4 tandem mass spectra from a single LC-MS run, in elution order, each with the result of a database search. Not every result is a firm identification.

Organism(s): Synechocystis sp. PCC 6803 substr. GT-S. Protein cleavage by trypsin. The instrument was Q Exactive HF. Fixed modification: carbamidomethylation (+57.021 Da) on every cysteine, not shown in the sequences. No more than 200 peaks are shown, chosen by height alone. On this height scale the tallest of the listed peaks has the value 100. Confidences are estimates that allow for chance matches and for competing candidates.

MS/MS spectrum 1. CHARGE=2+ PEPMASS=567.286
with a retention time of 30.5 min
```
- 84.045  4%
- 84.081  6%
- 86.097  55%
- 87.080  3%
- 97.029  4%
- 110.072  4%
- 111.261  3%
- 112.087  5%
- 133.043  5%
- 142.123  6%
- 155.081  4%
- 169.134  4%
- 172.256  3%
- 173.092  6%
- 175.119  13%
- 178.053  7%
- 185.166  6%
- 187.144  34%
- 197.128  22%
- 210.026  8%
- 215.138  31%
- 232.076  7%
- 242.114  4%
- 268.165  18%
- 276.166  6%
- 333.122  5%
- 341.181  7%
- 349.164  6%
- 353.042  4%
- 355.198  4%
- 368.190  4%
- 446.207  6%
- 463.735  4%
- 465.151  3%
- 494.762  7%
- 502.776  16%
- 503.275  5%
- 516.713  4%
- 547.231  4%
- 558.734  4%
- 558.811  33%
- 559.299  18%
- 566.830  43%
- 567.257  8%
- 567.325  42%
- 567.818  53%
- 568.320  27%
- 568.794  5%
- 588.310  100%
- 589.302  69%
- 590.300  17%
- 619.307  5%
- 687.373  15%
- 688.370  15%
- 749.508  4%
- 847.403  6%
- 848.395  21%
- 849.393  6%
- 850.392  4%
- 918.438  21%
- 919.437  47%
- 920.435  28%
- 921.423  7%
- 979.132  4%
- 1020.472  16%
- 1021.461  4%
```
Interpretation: ITACVPSQ(deam)TR
Probability: 90%
Annotated peaks:
y(1) 175.12
y(2) 276.17
y(5) 589.30
y(6) 688.37
y(7) 848.40
y(8) 919.44
y(9) 1020.47
b(2) 215.14
b(4) 446.21
b(2)-H2O 197.13
b(3)-H2O 268.17
a(2) 187.14
internal-TA-H2O 155.08
internal-TA 173.09
internal-AC 232.08
internal-TAC 333.12
imm. L/I 86.10
imm. R-NH3 112.09
imm. C(cam) 133.04
y(5) M+1 590.30
y(7) M+1 849.39
y(7) M+2 850.39
y(8) M+1 920.44

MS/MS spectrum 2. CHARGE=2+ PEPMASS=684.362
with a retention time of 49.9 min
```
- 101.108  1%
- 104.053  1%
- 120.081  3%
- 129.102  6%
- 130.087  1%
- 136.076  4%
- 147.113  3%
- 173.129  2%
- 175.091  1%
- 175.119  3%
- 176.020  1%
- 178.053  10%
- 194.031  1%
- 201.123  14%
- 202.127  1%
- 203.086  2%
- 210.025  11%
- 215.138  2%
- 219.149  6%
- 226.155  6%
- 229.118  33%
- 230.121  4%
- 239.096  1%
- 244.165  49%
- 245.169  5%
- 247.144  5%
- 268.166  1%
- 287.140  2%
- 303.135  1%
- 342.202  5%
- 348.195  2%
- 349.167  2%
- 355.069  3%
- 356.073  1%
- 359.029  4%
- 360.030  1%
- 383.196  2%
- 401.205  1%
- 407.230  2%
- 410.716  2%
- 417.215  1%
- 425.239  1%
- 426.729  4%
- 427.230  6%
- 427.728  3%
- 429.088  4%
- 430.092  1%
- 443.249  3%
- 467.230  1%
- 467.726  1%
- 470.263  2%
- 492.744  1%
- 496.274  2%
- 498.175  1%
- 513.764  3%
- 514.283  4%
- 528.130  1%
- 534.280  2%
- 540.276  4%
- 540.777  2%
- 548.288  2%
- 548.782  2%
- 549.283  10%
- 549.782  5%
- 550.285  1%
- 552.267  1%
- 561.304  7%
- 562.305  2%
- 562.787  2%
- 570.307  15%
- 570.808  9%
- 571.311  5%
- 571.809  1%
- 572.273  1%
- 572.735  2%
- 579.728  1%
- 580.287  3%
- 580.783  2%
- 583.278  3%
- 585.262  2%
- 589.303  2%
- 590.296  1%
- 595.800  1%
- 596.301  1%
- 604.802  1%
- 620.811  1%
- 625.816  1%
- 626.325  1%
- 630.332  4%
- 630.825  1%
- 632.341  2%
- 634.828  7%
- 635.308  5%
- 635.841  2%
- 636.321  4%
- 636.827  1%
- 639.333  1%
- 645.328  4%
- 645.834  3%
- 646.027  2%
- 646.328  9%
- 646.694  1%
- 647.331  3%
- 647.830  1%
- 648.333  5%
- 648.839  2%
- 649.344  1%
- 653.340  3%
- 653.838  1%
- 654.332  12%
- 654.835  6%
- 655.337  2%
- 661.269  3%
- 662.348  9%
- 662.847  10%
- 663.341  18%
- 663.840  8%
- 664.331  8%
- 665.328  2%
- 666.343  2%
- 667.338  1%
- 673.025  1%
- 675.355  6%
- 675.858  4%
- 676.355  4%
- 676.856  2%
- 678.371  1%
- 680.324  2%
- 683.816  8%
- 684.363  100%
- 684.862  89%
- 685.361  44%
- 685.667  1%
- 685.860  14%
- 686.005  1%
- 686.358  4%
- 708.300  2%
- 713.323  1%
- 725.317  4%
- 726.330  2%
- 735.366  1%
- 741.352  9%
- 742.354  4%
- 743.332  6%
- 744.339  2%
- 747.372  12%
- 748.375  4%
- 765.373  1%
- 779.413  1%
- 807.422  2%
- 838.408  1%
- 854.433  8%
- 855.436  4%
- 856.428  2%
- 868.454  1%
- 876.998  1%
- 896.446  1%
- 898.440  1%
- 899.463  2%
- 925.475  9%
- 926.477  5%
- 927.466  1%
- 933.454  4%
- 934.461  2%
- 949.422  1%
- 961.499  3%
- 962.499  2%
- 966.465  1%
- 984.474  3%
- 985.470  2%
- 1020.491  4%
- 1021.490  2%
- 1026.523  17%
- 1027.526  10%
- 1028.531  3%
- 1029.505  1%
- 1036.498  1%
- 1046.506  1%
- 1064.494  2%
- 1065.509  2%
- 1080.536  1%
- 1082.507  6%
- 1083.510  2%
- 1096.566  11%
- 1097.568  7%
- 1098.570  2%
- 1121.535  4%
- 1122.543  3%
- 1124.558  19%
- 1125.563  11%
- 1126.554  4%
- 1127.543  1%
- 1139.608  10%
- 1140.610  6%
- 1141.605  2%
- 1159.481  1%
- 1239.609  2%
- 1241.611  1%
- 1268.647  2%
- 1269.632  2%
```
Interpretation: no peptide assigned

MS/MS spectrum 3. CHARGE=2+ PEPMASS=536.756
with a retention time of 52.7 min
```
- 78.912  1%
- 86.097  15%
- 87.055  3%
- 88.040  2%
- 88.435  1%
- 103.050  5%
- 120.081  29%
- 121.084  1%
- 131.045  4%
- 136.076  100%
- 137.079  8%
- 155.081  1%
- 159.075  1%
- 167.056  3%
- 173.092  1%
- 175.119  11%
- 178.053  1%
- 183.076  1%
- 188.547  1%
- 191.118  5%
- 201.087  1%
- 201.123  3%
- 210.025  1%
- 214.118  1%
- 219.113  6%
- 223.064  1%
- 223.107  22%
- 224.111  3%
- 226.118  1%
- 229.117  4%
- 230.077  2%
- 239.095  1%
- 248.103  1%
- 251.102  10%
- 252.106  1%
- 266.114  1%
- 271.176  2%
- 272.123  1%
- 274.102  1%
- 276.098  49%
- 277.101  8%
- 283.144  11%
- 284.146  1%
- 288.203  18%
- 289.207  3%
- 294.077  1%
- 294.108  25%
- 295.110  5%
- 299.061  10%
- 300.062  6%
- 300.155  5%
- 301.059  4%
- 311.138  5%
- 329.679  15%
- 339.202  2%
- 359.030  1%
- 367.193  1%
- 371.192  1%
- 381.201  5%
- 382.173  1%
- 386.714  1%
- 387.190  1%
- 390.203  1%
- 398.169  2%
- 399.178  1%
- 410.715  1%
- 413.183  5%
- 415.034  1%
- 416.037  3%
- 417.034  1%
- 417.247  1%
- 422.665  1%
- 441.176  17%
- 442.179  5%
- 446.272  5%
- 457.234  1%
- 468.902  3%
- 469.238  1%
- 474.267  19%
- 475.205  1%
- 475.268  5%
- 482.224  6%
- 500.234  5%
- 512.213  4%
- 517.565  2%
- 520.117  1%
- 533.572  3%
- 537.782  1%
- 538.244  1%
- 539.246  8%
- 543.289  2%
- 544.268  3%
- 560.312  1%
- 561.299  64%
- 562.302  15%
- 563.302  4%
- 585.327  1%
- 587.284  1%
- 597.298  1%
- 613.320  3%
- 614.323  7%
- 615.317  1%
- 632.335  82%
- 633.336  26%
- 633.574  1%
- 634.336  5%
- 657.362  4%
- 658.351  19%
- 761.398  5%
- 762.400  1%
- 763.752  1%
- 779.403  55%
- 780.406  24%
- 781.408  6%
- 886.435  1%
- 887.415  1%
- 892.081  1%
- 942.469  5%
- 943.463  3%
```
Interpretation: (carb)-SYFASGELR
Probability: 90%
Annotated peaks:
y(1) 175.12
y(2) 288.20
y(3) 417.25
y(4) 474.27
y(5) 561.30
y(6) 632.34
y(7) 779.40
y(7)(2+) 390.20
y(8) 942.47
b(1) 131.05
b(2) 294.11
b(3) 441.18
b(4) 512.21
y(2)-NH3 271.18
y(5)-H2O 543.29
y(5)-NH3 544.27
y(6)-H2O 614.32
y(7)-H2O 761.40
y(7)-H2O(2+) 381.20
b(2)-H2O 276.10
a(1) 103.05
a(2) 266.11
a(3) 413.18
internal-AS 159.08
internal-FA-CO 191.12
internal-FA 219.11
internal-SGE 274.10
internal-YF-CO 283.14
internal-GEL 300.16
internal-YF 311.14
internal-YFA 382.17
internal-SGEL 387.19
imm. L/I 86.10
imm. F 120.08
imm. Y 136.08
imm. F M+1 121.08
imm. Y M+1 137.08
b(2)-H2O M+1 277.10
internal-YF-CO M+1 284.15
y(2) M+1 289.21
b(2) M+1 295.11
b(3) M+1 442.18
y(4) M+1 475.27
y(5) M+1 562.30
y(5) M+2 563.30
y(6) M+1 633.34
y(6) M+2 634.34
y(7)-H2O M+1 762.40
y(7) M+1 780.41
y(7) M+2 781.41

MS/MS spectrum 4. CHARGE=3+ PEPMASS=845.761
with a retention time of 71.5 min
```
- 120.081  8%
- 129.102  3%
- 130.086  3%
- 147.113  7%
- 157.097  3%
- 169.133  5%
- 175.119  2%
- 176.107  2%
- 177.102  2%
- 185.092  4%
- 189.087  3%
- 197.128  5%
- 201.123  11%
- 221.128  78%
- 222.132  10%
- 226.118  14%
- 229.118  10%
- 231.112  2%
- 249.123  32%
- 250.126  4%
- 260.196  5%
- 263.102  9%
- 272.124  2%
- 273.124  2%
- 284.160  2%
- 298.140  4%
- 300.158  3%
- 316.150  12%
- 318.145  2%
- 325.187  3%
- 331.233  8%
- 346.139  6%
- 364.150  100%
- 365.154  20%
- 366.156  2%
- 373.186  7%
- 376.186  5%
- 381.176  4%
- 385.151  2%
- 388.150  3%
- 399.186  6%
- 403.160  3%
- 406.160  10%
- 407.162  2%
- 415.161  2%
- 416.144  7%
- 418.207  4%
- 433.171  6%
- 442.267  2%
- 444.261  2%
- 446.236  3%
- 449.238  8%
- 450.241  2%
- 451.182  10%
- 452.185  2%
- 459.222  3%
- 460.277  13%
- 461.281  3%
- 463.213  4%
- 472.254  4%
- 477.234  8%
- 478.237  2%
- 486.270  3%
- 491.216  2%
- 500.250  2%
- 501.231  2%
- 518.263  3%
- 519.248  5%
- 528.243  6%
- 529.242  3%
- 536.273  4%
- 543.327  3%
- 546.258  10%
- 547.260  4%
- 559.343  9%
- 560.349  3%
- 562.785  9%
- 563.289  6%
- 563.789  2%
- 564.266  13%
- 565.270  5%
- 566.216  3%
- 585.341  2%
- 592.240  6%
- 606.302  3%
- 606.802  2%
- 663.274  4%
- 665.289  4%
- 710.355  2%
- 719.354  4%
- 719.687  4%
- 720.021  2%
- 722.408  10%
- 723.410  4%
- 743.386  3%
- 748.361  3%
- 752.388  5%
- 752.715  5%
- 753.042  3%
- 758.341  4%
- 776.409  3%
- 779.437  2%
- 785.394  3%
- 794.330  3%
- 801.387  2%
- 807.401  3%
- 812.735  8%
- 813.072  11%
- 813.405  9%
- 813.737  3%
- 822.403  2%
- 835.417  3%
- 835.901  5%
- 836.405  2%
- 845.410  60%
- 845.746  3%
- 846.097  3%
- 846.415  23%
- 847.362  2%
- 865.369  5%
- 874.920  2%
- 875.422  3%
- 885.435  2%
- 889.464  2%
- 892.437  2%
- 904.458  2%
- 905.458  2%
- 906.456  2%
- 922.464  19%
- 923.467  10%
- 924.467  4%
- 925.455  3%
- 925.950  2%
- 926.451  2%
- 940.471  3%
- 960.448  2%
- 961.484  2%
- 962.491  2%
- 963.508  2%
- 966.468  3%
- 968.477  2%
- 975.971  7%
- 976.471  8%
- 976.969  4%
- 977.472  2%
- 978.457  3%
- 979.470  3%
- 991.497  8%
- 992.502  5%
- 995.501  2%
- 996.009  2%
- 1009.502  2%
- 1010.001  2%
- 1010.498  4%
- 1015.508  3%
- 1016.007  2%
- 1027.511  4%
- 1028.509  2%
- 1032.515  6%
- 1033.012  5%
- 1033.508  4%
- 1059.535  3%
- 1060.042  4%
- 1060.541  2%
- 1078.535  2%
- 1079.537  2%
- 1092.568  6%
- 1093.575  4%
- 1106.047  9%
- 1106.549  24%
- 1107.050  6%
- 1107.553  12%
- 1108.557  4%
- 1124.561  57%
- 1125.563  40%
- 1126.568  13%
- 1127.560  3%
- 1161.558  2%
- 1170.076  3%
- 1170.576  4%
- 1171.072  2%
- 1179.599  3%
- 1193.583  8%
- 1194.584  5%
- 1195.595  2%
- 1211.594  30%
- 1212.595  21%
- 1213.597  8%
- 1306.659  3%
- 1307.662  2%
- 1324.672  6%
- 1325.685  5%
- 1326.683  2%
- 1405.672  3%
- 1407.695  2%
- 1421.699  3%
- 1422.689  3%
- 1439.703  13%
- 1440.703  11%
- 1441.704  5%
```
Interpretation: VPQFITTFAQYDRPLPDQHVY
Probability: 90%
Annotated peaks:
y(3) 418.21
y(6) 758.34
y(8) 968.48
y(13)(2+) 801.39
y(14)(2+) 874.92
y(15)(2+) 925.46
y(16)(2+) 975.97
y(17)(2+) 1032.52
y(18)(2+) 1106.05
y(19)(2+) 1170.08
y(20)(3+) 812.74
b(2) 197.13
b(3) 325.19
b(4) 472.25
b(5) 585.34
b(15)(2+) 889.46
b(17)(2+) 995.50
b(18)(2+) 1059.54
y(19)-NH3(2+) 1161.56
a(2) 169.13
a(4) 444.26
imm. F 120.08
y(20)(3+) M+1 813.07
y(20)(3+) M+2 813.41
y(20)(3+) M+3 813.74
y(14)(2+) M+1 875.42
y(15)(2+) M+1 925.95
y(15)(2+) M+2 926.45
y(16)(2+) M+1 976.47
y(16)(2+) M+2 976.97
y(16)(2+) M+3 977.47
b(17)(2+) M+1 996.01
y(17)(2+) M+1 1033.01
y(17)(2+) M+2 1033.51
b(18)(2+) M+1 1060.04
b(18)(2+) M+2 1060.54
y(18)(2+) M+1 1106.55
y(18)(2+) M+2 1107.05
y(18)(2+) M+3 1107.55
y(19)(2+) M+1 1170.58
y(19)(2+) M+2 1171.07